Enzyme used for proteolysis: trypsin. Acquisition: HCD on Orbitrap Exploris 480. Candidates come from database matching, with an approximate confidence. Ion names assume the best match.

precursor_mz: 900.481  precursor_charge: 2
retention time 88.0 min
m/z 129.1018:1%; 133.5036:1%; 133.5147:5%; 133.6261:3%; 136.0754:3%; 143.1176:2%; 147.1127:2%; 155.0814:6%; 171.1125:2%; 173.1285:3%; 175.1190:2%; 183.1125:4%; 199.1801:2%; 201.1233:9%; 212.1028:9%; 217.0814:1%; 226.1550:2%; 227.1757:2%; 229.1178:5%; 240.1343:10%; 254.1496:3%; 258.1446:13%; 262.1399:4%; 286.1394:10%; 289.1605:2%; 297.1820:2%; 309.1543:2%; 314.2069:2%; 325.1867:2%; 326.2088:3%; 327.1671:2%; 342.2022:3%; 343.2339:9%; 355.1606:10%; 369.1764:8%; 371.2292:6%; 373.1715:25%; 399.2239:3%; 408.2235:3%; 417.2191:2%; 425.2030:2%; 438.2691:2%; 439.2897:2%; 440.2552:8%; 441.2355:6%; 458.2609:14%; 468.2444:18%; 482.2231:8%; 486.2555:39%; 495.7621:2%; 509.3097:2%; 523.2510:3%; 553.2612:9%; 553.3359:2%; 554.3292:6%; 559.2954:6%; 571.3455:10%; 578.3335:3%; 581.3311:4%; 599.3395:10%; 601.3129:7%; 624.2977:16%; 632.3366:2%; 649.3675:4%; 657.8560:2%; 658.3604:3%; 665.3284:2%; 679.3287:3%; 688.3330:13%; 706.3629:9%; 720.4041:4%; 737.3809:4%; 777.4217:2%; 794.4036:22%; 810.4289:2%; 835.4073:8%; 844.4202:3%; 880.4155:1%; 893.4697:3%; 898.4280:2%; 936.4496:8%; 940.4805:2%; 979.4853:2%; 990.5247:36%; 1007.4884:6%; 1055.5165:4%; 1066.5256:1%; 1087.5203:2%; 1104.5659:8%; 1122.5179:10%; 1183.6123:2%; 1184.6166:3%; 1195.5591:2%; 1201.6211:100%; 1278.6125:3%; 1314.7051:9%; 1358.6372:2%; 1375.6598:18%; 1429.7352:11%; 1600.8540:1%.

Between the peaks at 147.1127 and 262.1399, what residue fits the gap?
Here the gap is 115.0272, a match for aspartate (D) with its residue mass of 115.0269.

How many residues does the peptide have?
It contains 18 residues.

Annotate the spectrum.
129.10,y1-18
136.08,Imm-Y
143.12,GL-28 internal
147.11,y1
171.11,GL internal
173.13,a2
183.11,b2-18
201.12,b2
212.10,PN internal
229.12,LD internal
240.13,b3-18
254.15,PVG internal
258.14,b3
262.14,y2
286.14,GLD internal
309.15,PNP internal
325.19,LPN internal
342.20,LDL internal
343.23,a4
371.23,b4
373.17,SGLD internal
399.22,GLDL internal
408.22,PNPV internal
425.20,y3
438.27,PVGLA internal
458.26,a5
468.24,b5-18
482.22,y4
486.26,b5
495.76,y10(2+)
509.31,PVGLAA internal
553.26,y5
571.35,a6
578.33,PNPVGL internal
581.33,b6-18
599.34,b6
601.31,y12(2+)
624.30,y6
657.86,y13(2+)
658.36,y13(2+) M+1
706.36,y14-18(2+)
737.38,y7
794.40,y8
810.43,b8
893.47,y9
990.52,y10
1104.57,y11
1183.61,y12-18
1184.62,y12-18 M+1
1201.62,y12
1314.71,y13
1429.74,y14

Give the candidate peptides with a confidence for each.
ISGLDLPNPVGLAAGYDK (99%)
Apparently also in the isolation window: YTFGTINTVSEIPGVDATEFAAQNR, 3+, precursor 901.10. Ions: y1 175.12, y2 289.16, y3 417.22, y5 559.30, y7 835.41, b8 898.43, y8 936.45, y9 1007.49, y10 1122.52, y12 1278.61, y13 1375.66